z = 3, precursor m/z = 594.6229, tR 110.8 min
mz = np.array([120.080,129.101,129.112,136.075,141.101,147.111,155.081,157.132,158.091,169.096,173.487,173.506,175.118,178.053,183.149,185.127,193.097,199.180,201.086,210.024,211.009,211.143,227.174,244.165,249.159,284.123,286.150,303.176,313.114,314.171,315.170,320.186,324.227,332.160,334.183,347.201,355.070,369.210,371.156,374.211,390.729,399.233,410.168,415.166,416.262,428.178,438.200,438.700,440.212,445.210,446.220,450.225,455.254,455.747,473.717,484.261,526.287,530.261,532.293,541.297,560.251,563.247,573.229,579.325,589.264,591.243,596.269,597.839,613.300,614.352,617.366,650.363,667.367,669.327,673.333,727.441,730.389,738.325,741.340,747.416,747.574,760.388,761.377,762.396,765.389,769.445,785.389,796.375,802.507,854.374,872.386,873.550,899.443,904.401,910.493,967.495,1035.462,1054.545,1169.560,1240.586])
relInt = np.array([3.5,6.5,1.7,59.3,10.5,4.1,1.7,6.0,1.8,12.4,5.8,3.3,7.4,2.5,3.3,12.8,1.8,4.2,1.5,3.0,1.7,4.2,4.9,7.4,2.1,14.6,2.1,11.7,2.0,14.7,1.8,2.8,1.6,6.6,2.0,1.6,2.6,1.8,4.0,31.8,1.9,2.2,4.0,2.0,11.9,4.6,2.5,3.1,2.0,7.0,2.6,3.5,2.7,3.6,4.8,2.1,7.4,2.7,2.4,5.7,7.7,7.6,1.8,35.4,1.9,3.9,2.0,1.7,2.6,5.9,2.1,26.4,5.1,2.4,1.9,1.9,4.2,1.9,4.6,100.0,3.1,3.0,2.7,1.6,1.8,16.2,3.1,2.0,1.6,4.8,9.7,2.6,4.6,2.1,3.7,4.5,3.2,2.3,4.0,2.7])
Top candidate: LAEMPADSGYPAYLGAR, probability 99%
Mods: none | Formula: C79H120N20O25S | Monoisotopic mass: 1780.8454 Da | Error: +0.8 ppm | Matched intensity: 67% | Bonds covered: 14 of 16 | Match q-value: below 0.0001 | Source protein: V-type proton ATPase catalytic subunit A (Atp6v1a, P50516) | Position in protein: 365-381 | Taxon: Mus musculus | Neutral mass: 1780.847 Da
Explained peaks:
| m/z | ion |
|---|---|
| 136.075 | Y immonium |
| 141.101 | PA-CO internal |
| 157.132 | a2 |
| 158.091 | y1-NH3 |
| 169.096 | PA internal |
| 175.118 | y1 |
| 185.127 | b2 |
| 201.086 | AE internal |
| 284.123 | PAD internal |
| 286.150 | y3-NH3 |
| 303.176 | y3 |
| 314.171 | b3 |
| 332.160 | YPA internal |
| 371.156 | PADS internal |
| 374.211 | y7^2 |
| 399.233 | y4-NH3 |
| 415.166 | MPAD internal |
| 416.262 | y4 |
| 428.178 | PADSG internal |
| 445.210 | b4 |
| 455.747 | y8^2 |
| 484.261 | y9^2 |
| 579.325 | y5 |
| 591.243 | PADSGY internal |
| 613.300 | b6 |
| 650.363 | y6 |
| 669.327 | y13^2 |
| 730.389 | y7-NH3 |
| 747.416 | y7 |
| 854.374 | b9-H2O |
| 872.386 | b9 |
| 910.493 | y8 |
| 967.495 | y9 |
| 1035.462 | b10 |
| 1054.545 | y10 |
| 1169.560 | y11 |
| 1240.586 | y12 |

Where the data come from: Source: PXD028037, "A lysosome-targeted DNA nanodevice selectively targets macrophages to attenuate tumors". The sample was sourced from Mus musculus. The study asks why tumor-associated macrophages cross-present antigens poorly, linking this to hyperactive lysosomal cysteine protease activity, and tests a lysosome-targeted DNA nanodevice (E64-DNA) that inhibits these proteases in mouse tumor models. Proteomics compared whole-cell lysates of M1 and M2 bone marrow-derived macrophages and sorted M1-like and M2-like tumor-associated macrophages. Peptides were generated by digestion with trypsin. Peptides were fragmented with HCD and the spectra were recorded on Orbitrap Fusion Lumos.